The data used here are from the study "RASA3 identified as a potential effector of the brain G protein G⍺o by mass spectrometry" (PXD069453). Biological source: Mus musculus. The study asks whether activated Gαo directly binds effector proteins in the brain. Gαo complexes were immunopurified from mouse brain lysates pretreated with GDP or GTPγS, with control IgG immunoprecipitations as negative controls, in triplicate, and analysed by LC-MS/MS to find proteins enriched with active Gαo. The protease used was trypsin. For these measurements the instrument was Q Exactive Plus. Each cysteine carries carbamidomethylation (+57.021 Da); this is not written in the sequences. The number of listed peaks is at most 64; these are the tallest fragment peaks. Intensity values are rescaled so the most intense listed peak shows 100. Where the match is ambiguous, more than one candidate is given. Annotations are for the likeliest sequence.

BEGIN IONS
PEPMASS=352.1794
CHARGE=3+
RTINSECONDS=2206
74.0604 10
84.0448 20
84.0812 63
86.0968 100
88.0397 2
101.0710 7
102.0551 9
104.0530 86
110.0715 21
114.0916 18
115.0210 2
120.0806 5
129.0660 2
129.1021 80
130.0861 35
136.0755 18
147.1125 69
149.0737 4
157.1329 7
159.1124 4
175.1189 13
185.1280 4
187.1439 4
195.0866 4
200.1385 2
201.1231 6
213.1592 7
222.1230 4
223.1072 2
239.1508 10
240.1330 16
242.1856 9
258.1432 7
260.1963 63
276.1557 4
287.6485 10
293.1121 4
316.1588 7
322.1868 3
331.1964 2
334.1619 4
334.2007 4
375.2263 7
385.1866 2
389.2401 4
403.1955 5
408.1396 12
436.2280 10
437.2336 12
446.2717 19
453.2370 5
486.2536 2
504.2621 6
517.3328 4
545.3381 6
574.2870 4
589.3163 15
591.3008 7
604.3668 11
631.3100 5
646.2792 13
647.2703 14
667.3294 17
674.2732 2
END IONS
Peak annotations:
ion	m/z
y(1)	147.11
y(1)++	74.06
y(2)	260.20
y(3)	375.23
y(4)	504.26
y(5)	667.33
y(5)++	334.16
y(1)-H2O	129.10
y(1)-NH3	130.09
y(2)-H2O	242.19
y(4)-H2O	486.25
y(7)-H2O++	453.24
internal YE	293.11
internal YED	408.14
immonium E-H2O	84.04
immonium K-NH3	84.08
immonium L/I	86.10
immonium D	88.04
immonium Q	101.07
immonium E	102.06
immonium M	104.05
immonium Y	136.08
Assignment: MQKYEDIK
ID confidence: near certain, 99%
Elemental formula: C46H75N11O15S
Calculated mass: 1053.5165 Da
Explained intensity: 67%
Cleavages seen: 5 of 7
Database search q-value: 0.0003
Protein match: Neuronal membrane glycoprotein M6-a (Gpm6a, P35802)
Taxon: Mus musculus